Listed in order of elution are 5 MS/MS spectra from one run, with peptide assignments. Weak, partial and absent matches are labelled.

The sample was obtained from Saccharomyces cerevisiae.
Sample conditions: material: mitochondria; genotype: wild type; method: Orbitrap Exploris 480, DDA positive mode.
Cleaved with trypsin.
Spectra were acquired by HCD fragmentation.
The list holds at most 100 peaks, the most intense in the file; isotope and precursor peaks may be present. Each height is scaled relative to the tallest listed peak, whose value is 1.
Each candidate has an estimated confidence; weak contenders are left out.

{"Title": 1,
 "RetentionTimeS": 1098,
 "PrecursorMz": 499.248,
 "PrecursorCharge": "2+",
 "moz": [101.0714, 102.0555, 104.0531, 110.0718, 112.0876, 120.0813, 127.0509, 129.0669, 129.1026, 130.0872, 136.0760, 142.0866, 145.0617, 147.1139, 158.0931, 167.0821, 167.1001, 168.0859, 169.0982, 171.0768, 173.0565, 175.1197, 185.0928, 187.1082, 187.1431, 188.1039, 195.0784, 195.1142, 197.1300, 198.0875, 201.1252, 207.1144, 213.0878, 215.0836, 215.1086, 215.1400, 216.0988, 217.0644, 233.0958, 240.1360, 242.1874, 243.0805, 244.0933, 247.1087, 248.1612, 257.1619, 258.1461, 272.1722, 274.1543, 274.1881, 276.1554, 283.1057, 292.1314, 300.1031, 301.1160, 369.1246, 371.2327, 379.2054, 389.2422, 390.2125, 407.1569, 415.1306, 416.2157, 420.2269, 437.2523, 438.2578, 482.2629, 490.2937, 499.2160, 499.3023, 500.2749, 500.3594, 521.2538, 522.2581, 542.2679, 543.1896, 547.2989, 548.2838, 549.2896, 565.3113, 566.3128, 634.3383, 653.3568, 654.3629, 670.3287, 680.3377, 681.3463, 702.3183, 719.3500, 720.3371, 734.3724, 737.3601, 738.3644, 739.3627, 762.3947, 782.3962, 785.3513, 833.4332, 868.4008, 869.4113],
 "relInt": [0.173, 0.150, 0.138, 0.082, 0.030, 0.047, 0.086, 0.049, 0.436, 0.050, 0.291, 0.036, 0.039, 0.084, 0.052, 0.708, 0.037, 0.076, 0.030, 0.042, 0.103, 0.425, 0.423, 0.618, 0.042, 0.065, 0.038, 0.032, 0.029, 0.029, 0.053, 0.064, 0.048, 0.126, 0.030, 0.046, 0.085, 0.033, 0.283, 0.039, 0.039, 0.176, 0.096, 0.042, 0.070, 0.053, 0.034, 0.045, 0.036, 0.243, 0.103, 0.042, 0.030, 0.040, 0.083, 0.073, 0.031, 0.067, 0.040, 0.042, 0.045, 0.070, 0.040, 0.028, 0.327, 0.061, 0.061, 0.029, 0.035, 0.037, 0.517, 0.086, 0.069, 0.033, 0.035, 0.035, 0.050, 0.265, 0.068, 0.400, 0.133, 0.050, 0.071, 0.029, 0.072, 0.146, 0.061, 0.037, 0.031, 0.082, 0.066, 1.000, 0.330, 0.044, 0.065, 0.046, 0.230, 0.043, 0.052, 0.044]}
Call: NTEYTLKE
Confidence: highly likely, 90%
PTMs: none
Chemical formula: C43H68N10O17
Stretches of unproven order: N1-T2, K7-E8
Interpreted peaks: immonium E (102.06), immonium Y (136.08), a2 (188.10), b2-H2O (198.09), b2 (216.10), y2-H2O (258.15), y2 (276.16), y3-H2O (371.23), y3 (389.24), y4 (490.29), y5 (653.36), y5 13C (654.36), y6 (782.40)
Likely interfering peptide: EMGDQYVR (2+), giving y1 (175.12), y2 (274.19), y3 (437.25), y4 (565.31), y5 (680.34), y6 (737.36), y7 (868.40)

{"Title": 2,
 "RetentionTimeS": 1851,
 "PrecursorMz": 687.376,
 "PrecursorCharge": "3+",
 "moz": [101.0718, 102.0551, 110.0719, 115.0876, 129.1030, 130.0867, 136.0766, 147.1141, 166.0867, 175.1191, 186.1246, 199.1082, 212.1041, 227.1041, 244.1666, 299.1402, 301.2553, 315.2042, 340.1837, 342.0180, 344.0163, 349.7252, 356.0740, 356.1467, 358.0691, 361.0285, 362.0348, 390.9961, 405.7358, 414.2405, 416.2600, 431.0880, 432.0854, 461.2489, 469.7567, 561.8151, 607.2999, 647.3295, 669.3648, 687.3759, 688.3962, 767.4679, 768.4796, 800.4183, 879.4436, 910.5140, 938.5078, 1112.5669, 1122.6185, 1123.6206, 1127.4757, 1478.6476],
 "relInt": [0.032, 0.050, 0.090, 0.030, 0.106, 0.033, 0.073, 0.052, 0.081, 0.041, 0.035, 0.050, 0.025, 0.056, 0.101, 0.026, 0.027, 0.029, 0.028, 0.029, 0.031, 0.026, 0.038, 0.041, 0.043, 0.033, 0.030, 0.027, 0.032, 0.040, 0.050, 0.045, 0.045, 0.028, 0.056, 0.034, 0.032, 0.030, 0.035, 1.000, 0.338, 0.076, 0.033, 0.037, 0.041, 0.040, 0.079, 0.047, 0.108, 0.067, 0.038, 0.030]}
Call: KERPGLQEPEEPEILAPK
Confidence: highly likely, 90%
PTMs: none
Chemical formula: C91H150N24O30
Stretches of unproven order: K1-R3, P4-E8, P9-E11, P12-L15
Interpreted peaks: immonium Q (101.07), immonium E (102.06), y1-H2O (129.10), y1-NH3 (130.09), y1 (147.11), y2 (244.17), y3 (315.20), int(EPE) (356.15), b3 (414.24), b8-NH3(2+) (461.25), b8(2+) (469.76), y10(2+) (561.82), b11(2+) (647.33), precursor(3+) (687.38), y7 (767.47), a8 (910.51), b8 (938.51), y10 (1122.62), y10 13C (1123.62)

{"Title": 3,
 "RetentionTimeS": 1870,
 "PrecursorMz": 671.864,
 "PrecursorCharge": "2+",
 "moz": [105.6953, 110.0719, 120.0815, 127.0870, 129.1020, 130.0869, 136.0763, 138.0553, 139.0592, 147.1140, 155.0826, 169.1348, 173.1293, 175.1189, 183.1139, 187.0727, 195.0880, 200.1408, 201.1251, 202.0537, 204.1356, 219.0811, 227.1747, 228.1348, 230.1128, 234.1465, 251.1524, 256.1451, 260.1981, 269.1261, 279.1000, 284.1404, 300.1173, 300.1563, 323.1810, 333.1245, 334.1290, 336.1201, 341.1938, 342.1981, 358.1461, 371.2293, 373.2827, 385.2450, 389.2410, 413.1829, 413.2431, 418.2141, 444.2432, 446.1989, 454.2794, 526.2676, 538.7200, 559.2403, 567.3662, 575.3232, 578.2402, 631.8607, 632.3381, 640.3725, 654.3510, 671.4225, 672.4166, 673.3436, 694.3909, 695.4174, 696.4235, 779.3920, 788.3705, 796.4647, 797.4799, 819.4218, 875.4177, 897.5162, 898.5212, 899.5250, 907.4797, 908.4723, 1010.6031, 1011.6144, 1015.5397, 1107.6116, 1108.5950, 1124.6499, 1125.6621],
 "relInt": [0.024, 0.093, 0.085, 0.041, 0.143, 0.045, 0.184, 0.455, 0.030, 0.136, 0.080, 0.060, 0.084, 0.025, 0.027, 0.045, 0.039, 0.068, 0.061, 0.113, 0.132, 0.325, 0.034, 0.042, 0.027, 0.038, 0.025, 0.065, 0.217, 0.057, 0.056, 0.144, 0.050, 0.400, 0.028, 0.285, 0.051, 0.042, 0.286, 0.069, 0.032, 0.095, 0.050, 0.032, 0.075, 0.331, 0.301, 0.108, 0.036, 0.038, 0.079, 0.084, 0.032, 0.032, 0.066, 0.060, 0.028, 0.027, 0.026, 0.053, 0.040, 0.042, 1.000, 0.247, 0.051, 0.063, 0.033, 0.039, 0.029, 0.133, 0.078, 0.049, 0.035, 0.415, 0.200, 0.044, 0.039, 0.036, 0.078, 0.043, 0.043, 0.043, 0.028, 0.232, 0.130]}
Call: AM[Oxidation]NITTQLLHGK
Confidence: almost certain, 99%
PTMs: oxidation on M2
Chemical formula: C57H99N17O18S
Stretches of unproven order: A1-M2
Interpreted peaks: immonium H (110.07), y1-H2O (129.10), y1-NH3 (130.09), y1 (147.11), b2-CH4SO (155.08), y2 (204.14), b2 (219.08), b3-CH4SO (269.13), b3 (333.12), b3 13C (334.13), y3 (341.19), y3 13C (342.20), y4 (454.28), y5 (567.37), y6 (695.42), y6 13C (696.42), y7 (796.46), y8 (897.52), y8 13C (898.52), y8 13C2 (899.53), y9 (1010.60), y9 13C (1011.61), y10-NH3 (1107.61), y10 (1124.65), y10 13C (1125.66)

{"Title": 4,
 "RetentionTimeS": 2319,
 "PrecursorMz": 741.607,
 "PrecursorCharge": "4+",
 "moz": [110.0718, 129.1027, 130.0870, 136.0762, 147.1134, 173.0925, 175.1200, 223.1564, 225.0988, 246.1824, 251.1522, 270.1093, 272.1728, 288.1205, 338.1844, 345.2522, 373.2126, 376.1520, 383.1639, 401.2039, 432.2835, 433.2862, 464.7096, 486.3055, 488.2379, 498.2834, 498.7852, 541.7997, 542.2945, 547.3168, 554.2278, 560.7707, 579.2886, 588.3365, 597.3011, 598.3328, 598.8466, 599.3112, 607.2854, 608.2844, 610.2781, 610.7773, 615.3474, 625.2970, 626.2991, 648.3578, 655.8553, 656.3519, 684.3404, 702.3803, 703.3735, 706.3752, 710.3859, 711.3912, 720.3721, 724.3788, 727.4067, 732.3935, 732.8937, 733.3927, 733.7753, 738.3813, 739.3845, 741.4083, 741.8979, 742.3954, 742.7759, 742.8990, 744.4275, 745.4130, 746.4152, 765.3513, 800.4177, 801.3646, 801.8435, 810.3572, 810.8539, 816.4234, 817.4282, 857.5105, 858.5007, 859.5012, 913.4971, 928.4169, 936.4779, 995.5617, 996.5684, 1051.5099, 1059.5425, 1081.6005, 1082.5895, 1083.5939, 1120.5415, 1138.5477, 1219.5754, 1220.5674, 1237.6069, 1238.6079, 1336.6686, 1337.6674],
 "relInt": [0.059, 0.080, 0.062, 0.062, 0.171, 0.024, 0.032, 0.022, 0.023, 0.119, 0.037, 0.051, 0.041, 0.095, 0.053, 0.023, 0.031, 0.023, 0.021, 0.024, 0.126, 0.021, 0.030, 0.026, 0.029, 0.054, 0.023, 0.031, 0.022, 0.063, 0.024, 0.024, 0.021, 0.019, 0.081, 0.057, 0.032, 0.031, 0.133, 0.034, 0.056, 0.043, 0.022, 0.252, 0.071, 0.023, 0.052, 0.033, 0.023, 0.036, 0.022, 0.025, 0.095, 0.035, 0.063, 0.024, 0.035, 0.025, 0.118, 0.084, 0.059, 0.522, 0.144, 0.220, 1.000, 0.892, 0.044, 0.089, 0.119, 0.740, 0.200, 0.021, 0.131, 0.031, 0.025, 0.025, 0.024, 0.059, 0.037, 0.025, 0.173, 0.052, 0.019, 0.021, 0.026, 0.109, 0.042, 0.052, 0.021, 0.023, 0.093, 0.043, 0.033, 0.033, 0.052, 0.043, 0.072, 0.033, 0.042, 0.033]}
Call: HRDAPGMYYQPSESIATGSVNSETIPR
Confidence: highly likely, 90%
PTMs: none
Chemical formula: C126H195N37O44S
Stretches of unproven order: H1-M7, Y9-Q10, P11-S14, I15-T17, G18-V20, T24-I25
Interpreted peaks: immonium H (110.07), immonium Y (136.08), y1 (175.12), y2 (272.17), b8(2+) (464.71), y4 (486.31), b10(2+) (610.28), b10(2+) 13C (610.78), y5 (615.35), y6 (702.38), b7 (765.35), b14-NH3(2+) (801.84), b14(2+) (810.36), b14(2+) 13C (810.85), y7 (816.42), y7 13C (817.43), b8 (928.42), y10 (1059.54)

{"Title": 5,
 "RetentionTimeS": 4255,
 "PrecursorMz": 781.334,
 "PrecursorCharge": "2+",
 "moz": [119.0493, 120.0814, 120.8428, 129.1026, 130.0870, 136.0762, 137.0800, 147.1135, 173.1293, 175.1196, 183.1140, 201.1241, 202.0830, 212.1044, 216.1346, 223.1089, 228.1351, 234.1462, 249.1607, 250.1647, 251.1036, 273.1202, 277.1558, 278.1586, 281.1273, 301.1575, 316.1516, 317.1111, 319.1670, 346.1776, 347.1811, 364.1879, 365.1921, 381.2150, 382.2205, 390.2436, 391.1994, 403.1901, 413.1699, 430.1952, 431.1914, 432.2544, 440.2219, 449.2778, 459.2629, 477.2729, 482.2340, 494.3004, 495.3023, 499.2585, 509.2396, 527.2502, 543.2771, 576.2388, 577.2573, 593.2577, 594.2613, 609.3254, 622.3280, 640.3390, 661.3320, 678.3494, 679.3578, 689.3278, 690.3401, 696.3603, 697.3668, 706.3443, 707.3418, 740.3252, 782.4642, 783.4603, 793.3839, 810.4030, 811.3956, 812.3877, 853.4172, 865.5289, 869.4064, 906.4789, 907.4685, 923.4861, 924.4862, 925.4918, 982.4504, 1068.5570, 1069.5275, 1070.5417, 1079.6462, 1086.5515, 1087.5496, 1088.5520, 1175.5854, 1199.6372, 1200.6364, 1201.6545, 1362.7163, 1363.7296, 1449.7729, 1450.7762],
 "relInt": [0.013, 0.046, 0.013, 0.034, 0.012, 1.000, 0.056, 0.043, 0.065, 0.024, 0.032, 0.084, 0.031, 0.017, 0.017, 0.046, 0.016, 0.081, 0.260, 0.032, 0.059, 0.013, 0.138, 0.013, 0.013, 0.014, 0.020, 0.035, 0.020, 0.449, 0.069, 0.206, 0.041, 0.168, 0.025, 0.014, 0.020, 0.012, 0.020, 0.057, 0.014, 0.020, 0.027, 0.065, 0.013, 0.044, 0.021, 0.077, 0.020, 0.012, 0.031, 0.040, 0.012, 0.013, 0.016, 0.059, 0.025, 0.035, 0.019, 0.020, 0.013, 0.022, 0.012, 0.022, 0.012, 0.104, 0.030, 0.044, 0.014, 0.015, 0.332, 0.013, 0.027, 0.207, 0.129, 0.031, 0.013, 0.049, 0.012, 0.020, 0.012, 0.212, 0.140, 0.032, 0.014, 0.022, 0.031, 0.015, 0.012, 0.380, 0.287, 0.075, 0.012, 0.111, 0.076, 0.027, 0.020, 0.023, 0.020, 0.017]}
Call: NPSFAM[Oxidation]FWDSMGR
Confidence: about even, 50%
Other possibilities: NPSFAMFWDSM[Oxidation]GR - less likely, 10%
Interpreted peaks (top candidate): immonium F (120.08), y1 (175.12), b2 (212.10), b3-H2O (281.13)
Likely interfering peptide: LSYIYLNSDIFSK (2+), giving y1 (147.11), b2 (201.12), y2 (234.15), b3 (364.19), y3 (381.22), b4 (477.27), y4 (494.30), y5 (609.33), y6 (696.36), y7 (810.40), y8 (923.49), b9 (1069.53), y9 (1086.55), y10 (1199.64)